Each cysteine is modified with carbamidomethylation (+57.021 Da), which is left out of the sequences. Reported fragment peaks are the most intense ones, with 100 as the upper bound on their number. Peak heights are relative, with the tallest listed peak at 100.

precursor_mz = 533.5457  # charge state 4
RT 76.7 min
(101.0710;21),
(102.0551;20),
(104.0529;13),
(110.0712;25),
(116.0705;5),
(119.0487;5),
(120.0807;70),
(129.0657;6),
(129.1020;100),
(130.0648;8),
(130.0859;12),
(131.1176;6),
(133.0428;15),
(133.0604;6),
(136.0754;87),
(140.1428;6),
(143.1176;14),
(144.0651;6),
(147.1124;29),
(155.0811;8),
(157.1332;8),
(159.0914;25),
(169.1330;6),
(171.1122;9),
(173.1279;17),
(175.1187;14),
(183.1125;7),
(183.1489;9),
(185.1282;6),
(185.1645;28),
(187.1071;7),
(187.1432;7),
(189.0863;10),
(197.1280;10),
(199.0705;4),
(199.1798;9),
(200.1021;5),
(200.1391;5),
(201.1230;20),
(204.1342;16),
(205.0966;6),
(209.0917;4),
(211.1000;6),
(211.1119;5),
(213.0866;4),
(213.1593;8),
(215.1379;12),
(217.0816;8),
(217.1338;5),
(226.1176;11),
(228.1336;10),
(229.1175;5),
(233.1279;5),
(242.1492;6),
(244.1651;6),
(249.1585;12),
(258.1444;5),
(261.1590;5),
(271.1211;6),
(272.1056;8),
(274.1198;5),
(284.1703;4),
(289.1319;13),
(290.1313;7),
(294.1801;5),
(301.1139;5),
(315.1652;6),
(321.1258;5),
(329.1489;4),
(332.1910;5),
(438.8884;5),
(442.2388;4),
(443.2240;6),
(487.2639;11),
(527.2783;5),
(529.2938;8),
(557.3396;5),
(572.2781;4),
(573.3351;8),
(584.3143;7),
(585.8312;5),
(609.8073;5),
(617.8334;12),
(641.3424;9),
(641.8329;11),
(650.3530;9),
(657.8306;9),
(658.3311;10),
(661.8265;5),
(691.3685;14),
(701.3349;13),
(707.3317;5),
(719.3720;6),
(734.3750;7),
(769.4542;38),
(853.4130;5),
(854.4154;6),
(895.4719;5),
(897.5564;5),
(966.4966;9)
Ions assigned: 147.1124 [y1+ +K], 204.1342 [y2+ +G], 332.1910 [y3+ +Q], 573.3351 [y5+ +LQ], 769.4542 [y7+ +PV], 897.5564 [y8+ +K], 529.2938 [y9++ +C], 585.8312 [y10++ +L], 650.3530 [y11++ +E], 228.1336 [b2+ +LN], 719.3720 [b6+], 487.2639 [b12+++], 129.1020 [y1-H2O+], 130.0859 [y1-NH3+], 187.1071 [y2-NH3+], 315.1652 [y3-NH3+], 442.2388 [y4-H2O+], 443.2240 [y4-NH3+], 641.3424 [y11-H2O++], 200.1391 [a2+], 101.0710 [Imm-Q], 102.0551 [Imm-E], 120.0807 [Imm-F], 133.0428 [Imm-C(cam)]
Candidate sequences:
* LNKFESLELCKPVLQQGK | very strong, 99%
Modified residues: only the fixed ones
Share of listed intensity explained: 37%
Cleavages seen: 12 of 17
Source protein: Clathrin heavy chain (LOC116303332, A0A6P8IR16)
Position in protein: 427-444
Residues the ladder does not order: L1-N2, K3-S6, L14-Q15

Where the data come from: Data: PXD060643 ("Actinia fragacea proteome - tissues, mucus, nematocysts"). This sample is of Actinia fragacea origin. Sample details: material: nematocysts; extract: SDT buffer protein extract, trypsin digest. Protein digestion was performed with trypsin. Instrument for these spectra: Q Exactive HF.